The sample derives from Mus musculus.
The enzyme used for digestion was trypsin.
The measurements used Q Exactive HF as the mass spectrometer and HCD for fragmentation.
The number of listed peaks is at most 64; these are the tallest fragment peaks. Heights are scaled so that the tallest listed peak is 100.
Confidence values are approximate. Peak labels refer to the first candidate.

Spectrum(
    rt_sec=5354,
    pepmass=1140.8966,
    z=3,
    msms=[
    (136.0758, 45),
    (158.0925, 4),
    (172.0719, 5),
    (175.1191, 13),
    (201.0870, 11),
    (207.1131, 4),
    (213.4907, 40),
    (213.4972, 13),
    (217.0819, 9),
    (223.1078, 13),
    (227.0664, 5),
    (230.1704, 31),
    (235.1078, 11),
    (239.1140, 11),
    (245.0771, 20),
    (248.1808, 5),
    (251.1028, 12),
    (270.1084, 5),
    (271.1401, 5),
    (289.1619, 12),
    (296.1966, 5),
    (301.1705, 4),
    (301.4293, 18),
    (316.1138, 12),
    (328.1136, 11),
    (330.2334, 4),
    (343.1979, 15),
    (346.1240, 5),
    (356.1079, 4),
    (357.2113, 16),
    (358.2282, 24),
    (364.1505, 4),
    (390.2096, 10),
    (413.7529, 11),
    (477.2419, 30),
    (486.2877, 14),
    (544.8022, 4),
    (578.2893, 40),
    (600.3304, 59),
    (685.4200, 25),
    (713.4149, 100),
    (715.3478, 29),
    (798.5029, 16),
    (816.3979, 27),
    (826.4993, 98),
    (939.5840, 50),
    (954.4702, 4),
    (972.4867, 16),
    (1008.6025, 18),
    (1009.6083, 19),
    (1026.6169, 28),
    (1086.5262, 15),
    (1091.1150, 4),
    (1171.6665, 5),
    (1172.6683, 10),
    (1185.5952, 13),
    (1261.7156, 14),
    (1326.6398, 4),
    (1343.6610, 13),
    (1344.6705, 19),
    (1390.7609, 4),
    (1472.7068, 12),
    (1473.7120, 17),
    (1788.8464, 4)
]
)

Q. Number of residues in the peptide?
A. It contains 30 residues.

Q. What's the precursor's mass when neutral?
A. Mass (neutral) 3419.668 Da, computed as (m/z − 1.00728) × 3.

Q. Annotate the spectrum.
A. 713.4149 -> b4; 826.4993 -> b5; 600.3304 -> b3; 939.5840 -> b6; 136.0758 -> Imm-Y; 578.2893 -> y6; 230.1704 -> whole tag; 477.2419 -> y5; 715.3478 -> y7; 1026.6169 -> b7; 816.3979 -> y8; 685.4200 -> a4; 358.2282 -> b1; 245.0771 -> int ED; 1009.6083 -> b7-H2O isotope; 1344.6705 -> y14 isotope; 1008.6025 -> b7-H2O; 1473.7120 -> y15 isotope; 972.4867 -> y10; 798.5029 -> a5; 1086.5262 -> y11; 486.2877 -> b2; 175.1191 -> y1; 223.1078 -> int SY-CO; 1343.6610 -> y14; 1185.5952 -> y12; 1472.7068 -> y15; 251.1028 -> int SY; 316.1138 -> int AED; 289.1619 -> y3; 328.1136 -> int DET-H2O; 201.0870 -> int AE; 235.1078 -> int YA; 239.1140 -> int TH; 390.2096 -> y4; 217.0819 -> int TD; 227.0664 -> int ED-H2O; 346.1240 -> int DET; 271.1401 -> int VNG; 1171.6665 -> b8-H2O; 172.0719 -> int NG; 364.1505 -> int YAE; 1326.6398 -> y14-NH3; 158.0925 -> y1-NH3; 207.1131 -> int YA-CO; 330.2334 -> a1; 954.4702 -> y10-H2O

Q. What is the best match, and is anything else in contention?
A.
1) [+229.1629]-QQNLILSYAEDETDVEGTVNGVTHTSTGGR [almost certain]

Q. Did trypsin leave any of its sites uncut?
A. It has none.

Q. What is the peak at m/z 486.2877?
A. The ion observed at m/z 486.2877 is b2. It represents the first 2 residues (QQ), charge 1+.